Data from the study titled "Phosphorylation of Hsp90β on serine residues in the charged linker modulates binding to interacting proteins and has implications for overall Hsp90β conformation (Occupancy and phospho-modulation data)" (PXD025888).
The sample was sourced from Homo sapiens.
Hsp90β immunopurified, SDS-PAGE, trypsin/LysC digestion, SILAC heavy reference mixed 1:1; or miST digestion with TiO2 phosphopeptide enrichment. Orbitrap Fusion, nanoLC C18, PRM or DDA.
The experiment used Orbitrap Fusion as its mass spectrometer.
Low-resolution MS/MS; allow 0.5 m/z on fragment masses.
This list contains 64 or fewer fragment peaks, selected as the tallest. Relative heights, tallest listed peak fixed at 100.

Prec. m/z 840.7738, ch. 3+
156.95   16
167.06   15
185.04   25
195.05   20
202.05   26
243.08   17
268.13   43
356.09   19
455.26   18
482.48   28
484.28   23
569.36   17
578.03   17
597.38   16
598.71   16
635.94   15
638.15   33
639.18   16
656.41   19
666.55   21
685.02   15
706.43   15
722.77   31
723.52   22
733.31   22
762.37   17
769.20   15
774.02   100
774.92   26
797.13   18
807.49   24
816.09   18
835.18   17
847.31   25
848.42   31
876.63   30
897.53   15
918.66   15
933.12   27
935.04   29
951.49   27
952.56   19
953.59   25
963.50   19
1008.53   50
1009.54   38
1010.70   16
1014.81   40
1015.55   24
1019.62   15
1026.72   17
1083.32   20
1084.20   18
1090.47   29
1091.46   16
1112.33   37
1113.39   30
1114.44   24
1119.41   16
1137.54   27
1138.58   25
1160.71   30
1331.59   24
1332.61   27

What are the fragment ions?
268.13 (y2), 484.28 (y4), 597.38 (y5), 951.49 (y9), 1008.53 (y10), 1137.54 (y11), 1331.59 (y13), 666.55 (y13++), 722.77 (y14++), 848.42 (y16++), 876.63 (y17++), 933.12 (y18++), 1014.81 (y19++), 1083.32 (y20++), 774.02 (y22+++), 202.05 (b2), 356.09 (b4), 769.20 (b7), 963.50 (b9), 185.04 (b2-NH3), 953.59 (b19-H2O++), 482.48 (y14+++ or b9++), 638.15 (y12++ or b6-H2O), 952.56 (y9 13C), 1009.54 (y10 13C)

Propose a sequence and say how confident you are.
SNPGHYLGHLIGHEGPGSLLSELK[Label:13C(6)15N(2)]
Probability: 0.99

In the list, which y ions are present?
y2, y4, y5, y9, y10, y11, y13, y14, y16, y17, y18, y19, y20 and y22.

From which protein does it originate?
Insulin-degrading enzyme (IDE, P14735), residues 328 to 351.